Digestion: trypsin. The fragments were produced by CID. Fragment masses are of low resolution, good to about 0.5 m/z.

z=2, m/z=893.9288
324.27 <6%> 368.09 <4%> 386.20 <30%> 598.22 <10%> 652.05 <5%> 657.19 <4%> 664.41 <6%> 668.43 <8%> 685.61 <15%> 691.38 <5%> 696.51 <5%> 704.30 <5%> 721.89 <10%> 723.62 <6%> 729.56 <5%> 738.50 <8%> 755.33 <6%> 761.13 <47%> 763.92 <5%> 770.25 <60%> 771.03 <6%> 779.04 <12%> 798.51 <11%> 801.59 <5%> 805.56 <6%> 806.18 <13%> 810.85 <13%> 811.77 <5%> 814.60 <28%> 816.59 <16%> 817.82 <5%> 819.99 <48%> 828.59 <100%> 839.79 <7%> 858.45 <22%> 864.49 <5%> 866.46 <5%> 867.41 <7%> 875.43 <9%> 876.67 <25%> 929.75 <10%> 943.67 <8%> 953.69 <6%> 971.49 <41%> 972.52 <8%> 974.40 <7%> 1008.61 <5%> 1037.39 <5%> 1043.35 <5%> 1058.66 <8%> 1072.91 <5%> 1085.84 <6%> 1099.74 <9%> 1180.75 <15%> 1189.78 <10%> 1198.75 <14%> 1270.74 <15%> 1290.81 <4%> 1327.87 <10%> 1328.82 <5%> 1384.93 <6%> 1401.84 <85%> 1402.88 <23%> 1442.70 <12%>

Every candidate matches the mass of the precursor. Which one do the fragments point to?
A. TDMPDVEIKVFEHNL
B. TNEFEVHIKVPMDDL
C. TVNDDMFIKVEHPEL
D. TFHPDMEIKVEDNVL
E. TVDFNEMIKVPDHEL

It's D: TFHPDMEIKVEDNVL.

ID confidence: very high, 99%
Peak assignments:
- 816.59: y7+
- 929.75: y8+
- 1058.66: y9+
- 1189.78: y10+
- 1401.84: y12+
- 770.25: y13++
- 386.20: b3+
- 598.22: b5+
- 729.56: b6+
- 858.45: b7+
- 971.49: b8+
- 1099.74: b9+
- 1198.75: b10+
- 1327.87: b11+
- 1442.70: b12+
- 721.89: b12++
- 779.04: b13++
- 828.59: b14++
- 798.51: y7-H2O+
- 761.13: y13-H2O++
- 953.69: b8-H2O+
- 1180.75: b10-H2O+
- 972.52: b8+ M+1
- 1328.82: b11+ M+1
- 1402.88: y12+ M+1